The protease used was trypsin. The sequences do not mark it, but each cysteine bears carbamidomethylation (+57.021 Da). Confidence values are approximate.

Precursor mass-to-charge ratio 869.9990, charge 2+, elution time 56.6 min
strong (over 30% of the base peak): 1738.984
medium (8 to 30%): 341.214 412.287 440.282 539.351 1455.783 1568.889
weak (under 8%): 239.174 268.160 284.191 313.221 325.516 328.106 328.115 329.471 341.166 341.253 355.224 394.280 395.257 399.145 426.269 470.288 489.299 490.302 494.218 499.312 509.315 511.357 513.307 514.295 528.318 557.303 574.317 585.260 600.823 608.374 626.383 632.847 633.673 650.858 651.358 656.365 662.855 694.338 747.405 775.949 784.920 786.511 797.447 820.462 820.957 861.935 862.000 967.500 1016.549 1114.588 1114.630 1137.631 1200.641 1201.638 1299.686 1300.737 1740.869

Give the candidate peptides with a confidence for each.
VALGVVSPDDALIKDVK
Match confidence: near certain

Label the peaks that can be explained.
mz,ion
489.299,y(4)
786.511,y(7)
1016.549,y(9)
557.303,y(10)²⁺
1200.641,y(11)
600.823,y(11)²⁺
1299.686,y(12)
1455.783,y(14)
1568.889,y(15)
820.462,y(16)²⁺
284.191,b(3)
341.214,b(4)
440.282,b(5)
539.351,b(6)
626.383,b(7)
1137.631,b(12)
747.405,b(15)²⁺
775.949,y(15)-H2O²⁺
608.374,b(7)-H2O
313.221,a(4)
412.287,a(5)
511.357,a(6)
1738.984,parent
399.145,PDDA internal
820.957,y(16)²⁺ 13C
1201.638,y(11) 13C

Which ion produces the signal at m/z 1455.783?
At m/z 1455.783: y(14), corresponding to the last 14 residues (GVVSPDDALIKDVK), charge 1+.

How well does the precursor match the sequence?
The m/z should be 870.0011 in theory, so the error is -2.4 ppm.